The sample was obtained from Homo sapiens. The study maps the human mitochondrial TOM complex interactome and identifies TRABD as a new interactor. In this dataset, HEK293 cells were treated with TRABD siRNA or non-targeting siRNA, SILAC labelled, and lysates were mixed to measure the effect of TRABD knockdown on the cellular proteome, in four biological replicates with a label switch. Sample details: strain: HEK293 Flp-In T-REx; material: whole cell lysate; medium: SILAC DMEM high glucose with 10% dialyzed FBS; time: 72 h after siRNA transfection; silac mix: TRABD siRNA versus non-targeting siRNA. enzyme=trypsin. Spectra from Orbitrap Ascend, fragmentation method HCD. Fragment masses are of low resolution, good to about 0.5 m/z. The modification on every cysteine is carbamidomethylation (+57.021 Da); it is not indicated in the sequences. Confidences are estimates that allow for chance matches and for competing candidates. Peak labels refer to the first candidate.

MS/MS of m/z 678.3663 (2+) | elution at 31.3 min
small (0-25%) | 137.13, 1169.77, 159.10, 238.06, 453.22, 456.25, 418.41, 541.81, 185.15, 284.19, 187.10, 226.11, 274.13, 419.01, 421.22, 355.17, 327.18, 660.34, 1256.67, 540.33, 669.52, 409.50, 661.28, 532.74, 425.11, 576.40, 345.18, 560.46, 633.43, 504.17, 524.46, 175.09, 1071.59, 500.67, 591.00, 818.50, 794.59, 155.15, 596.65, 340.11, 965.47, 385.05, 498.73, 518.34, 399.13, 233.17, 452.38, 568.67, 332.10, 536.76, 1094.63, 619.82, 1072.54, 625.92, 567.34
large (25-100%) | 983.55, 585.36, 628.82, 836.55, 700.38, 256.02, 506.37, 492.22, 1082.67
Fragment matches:
185.15 → y1 +R[Label:13C(6)15N(4)]
284.19 → y2 +V
456.25 → y4 +AT
585.36 → y5 +E
700.38 → y6 +D
836.55 → y7 +K[Label:13C(6)15N(2)]
419.01 → y7(2+)
983.55 → y8 +F
1082.67 → y9 +V
541.81 → y9(2+)
1169.77 → y10 +S
1256.67 → y11 +S
628.82 → y11(2+)
187.10 → b2 +VS
274.13 → b3 +S
1072.54 → b10
536.76 → b10(2+)
567.34 → y5-H2O
818.50 → y7-H2O
965.47 → y8-H2O
619.82 → y11-H2O(2+)
256.02 → b3-H2O
355.17 → b4-H2O
159.10 → a2
345.18 → a4
492.22 → y8(2+) or a5
669.52 → p-H2O(2+)
First choice: VSSVFK[Label:13C(6)15N(2)]DEATVR[Label:13C(6)15N(4)] 0.99
Mods: a heavy SILAC label on K6 and a heavy SILAC label on R12
Formula: C46[13C]12H96N10[15N]6O20
Calculated mass: 1354.7211 Da
Protein: Ran GTPase-activating protein 1 (RANGAP1, P46060)
Protein positions: 476-487
Order taken from the database: A9-T10